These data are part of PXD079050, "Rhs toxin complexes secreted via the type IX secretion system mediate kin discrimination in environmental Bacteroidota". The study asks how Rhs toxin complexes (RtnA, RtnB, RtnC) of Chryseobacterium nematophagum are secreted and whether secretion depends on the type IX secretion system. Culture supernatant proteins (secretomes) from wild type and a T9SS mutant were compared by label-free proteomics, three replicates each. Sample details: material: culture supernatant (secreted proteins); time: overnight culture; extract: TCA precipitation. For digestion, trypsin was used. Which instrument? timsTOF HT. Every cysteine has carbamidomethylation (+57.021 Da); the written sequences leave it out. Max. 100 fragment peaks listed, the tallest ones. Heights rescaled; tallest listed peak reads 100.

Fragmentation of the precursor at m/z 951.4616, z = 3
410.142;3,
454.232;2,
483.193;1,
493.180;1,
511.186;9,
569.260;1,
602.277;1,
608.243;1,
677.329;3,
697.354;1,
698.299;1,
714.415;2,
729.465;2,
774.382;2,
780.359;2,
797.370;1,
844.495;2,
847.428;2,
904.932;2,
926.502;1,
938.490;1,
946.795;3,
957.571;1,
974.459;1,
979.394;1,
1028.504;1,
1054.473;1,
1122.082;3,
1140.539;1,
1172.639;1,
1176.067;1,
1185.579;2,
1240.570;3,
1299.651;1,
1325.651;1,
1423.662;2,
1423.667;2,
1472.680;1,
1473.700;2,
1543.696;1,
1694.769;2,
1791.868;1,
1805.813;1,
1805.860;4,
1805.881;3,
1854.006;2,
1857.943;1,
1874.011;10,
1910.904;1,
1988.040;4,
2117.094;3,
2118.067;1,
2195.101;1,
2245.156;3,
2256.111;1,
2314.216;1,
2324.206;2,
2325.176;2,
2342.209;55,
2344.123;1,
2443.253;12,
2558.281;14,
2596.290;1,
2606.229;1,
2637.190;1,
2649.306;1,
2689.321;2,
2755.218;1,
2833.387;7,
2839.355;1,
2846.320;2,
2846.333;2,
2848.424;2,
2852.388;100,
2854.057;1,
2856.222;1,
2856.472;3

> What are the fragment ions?
729.465 (y6) | 844.495 (y7 +D) | 957.571 (y8 +L) | 714.415 (y13(2+)) | 1874.011 (y17) | 1988.040 (y18 +N) | 2117.094 (y19 +E) | 2245.156 (y20 +Q) | 2342.209 (y21 +P) | 2443.253 (y22 +T) | 2558.281 (y23 +D) | 2689.321 (y24 +M) | 410.142 (b3 +YMD) | 511.186 (b4 +T) | 608.243 (b5 +P) | 979.394 (b8 +QEN) | 1176.067 (b21(2+)) | 2324.206 (y21-H2O) | 2325.176 (y21-NH3) | 493.180 (b4-H2O) | 483.193 (a4) | 2852.388 (p)

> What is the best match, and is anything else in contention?
YMDTPQENPEGYATANLLDKVQNLK - 99%

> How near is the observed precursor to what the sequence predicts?
Expected m/z 951.4639; deviation -2.4 ppm.

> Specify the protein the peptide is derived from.
S9 family peptidase (D1632_05005, A0A3M7LE73), residues 621 to 645.

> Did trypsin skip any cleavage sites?
1, on the C-terminal side of K20.